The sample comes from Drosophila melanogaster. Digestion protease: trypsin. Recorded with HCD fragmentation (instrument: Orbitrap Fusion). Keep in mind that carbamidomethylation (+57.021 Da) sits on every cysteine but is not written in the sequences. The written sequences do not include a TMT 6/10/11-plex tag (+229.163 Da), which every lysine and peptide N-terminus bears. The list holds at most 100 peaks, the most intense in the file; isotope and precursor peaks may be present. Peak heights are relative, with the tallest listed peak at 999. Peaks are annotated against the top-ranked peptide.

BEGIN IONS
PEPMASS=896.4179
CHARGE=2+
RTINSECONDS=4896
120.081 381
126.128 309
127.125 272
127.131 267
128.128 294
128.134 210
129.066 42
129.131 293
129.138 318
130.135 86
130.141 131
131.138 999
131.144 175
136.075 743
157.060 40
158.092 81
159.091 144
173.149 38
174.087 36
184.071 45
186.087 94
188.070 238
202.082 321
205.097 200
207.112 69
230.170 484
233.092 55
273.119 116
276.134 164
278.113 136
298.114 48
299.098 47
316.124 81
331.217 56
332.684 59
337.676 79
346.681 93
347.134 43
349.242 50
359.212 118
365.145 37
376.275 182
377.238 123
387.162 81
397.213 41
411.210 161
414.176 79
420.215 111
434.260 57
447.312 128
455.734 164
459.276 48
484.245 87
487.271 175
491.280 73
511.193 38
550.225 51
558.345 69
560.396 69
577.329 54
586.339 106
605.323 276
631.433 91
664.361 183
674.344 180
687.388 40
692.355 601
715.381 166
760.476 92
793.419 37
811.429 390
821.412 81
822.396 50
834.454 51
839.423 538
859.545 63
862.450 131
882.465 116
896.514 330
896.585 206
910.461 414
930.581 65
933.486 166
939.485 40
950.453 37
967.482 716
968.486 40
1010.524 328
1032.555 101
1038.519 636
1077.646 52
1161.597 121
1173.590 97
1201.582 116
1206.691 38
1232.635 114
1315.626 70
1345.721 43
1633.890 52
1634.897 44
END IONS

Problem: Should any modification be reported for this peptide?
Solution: No.

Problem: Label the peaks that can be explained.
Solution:
- 205.097: y1 +W
- 276.134: y2 +A
- 377.238: b1 +F
- 434.260: b2 +G
- 491.280: b3 +G
- 605.323: b4 +N
- 692.355: b5 +S
- 839.423: b6 +F
- 910.461: b7 +A
- 967.482: b8 +G
- 1038.519: b9 +A
- 1201.582: b10 +Y
- 1315.626: b11 +N
- 674.344: b5-H2O
- 821.412: b6-H2O
- 822.396: b6-NH3
- 950.453: b8-NH3
- 349.242: a1
- 577.329: a4
- 664.361: a5
- 811.429: a6
- 882.465: a7
- 939.485: a8
- 1010.524: a9
- 1173.590: a10
- 129.066: internal-AG
- 158.092: internal-NA-CO
- 174.087: internal-NS-CO
- 184.071: internal-NS-H2O
- 186.087: internal-NA
- 202.082: internal-NS
- 273.119: internal-SNA
- 278.113: internal-YN
- 298.114: internal-NSN-H2O
- 316.124: internal-NSN
- 347.134: internal-YNS-H2O
- 365.145: internal-YNS
- 387.162: internal-NSNA
- 120.081: F immonium
- 136.075: Y immonium
- 159.091: W immonium
- 230.170: cleaved tag
- 126.128: tag reporter
- 127.125: tag reporter
- 127.131: tag reporter
- 128.128: tag reporter
- 128.134: tag reporter
- 129.131: tag reporter
- 129.138: tag reporter
- 130.135: tag reporter
- 130.141: tag reporter
- 131.138: tag reporter
- 131.144: tag reporter
- 968.486: b8 isotope

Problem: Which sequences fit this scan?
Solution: FGGNSFAGAYNSNAW
How sure: 0.99